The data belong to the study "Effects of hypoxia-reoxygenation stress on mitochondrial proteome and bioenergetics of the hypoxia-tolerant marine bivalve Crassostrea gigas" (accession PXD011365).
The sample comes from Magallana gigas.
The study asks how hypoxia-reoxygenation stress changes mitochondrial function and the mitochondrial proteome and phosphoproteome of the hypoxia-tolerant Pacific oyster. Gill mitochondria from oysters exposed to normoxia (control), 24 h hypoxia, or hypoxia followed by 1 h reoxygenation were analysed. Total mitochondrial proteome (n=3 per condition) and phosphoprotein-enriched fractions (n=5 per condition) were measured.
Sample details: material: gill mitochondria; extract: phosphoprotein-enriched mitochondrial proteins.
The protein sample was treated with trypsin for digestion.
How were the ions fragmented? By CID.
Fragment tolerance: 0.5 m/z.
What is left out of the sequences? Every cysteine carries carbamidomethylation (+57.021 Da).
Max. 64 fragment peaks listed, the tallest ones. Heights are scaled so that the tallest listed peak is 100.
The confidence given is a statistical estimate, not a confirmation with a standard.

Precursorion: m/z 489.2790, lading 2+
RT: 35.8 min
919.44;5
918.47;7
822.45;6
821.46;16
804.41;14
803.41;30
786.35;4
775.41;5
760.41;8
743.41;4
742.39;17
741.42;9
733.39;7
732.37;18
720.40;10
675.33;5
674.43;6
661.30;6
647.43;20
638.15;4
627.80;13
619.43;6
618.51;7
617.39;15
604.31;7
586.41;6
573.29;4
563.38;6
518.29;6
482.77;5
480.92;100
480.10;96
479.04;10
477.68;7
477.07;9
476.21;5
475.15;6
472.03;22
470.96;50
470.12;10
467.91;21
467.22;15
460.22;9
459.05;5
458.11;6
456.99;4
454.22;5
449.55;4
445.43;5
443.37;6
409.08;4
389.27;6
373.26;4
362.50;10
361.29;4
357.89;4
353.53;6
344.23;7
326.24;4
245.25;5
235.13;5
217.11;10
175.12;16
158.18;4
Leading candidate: RTFLVGER (99%)
Modified residues: none
Molecular formula: C43H72N14O12
Precursor error: -2.0 ppm
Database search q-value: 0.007
Neutral mass: 976.543 Da
Residues the ladder does not order: none
Peak assignments:
158.18	y1-NH3
175.12	y1
344.23	y3-NH3
460.22	y4
480.10	p-H2O 2+
518.29	b4
573.29	y5
617.39	b5
618.51	b5 13C
674.43	b6
720.40	y6
775.41	a7
786.35	b7-NH3
803.41	b7
821.46	y7
822.45	y7 13C